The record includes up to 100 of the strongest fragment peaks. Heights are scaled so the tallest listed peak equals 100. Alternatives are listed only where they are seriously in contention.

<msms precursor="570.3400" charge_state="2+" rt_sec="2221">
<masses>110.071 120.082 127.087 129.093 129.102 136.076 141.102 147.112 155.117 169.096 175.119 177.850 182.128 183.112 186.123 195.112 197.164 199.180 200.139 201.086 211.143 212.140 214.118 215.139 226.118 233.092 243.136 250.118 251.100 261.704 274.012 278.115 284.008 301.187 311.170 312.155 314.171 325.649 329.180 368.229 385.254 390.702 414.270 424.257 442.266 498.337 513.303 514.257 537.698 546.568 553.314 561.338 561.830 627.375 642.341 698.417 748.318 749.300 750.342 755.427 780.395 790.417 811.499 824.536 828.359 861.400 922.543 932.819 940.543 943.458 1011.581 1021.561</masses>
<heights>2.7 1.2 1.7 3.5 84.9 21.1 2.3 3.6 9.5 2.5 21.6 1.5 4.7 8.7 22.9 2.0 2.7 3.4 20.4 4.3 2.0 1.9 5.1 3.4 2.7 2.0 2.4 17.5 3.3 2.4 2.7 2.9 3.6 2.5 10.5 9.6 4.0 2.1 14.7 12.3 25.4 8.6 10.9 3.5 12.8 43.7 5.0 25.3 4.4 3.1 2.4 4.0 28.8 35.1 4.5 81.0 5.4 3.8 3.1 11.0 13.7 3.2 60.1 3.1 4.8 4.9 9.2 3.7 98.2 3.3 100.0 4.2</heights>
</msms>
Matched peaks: y1 175.119, b2-H2O 182.128, b2-NH3 183.112, b2 200.139, int AE 201.086, int LP 211.143, a3 301.187, b3-H2O 311.170, b3-NH3 312.155, int AEL 314.171, b3 329.180, y3-NH3 368.229, y3 385.254, a4 414.270, b4-H2O 424.257, b4 442.266, y4 498.337, b5 513.303, precursor-H2O 2+ 561.338, precursor-NH3 2+ 561.830, y5 627.375, b6 642.341, y6 698.417, b7 755.427, y7 811.499, y8 940.543, y9 1011.581
Peptide call: KAELAELPLR (firm, 99%)
Modified residues: none
Elemental formula: C51H90N14O15
Theoretical neutral mass: 1138.6710 Da
Precursor mass error: -4.9 ppm
Matched intensity: 66%
Bond coverage: 8 of 9
Source protein: Vacuolar protein sorting-associated protein 35 (VPS35, Q96QK1)
Location: 573-582
Species: Homo sapiens
Precursor neutral mass: 1138.665 Da

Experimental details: The sample originates from Homo sapiens. How were the ions fragmented? By HCD.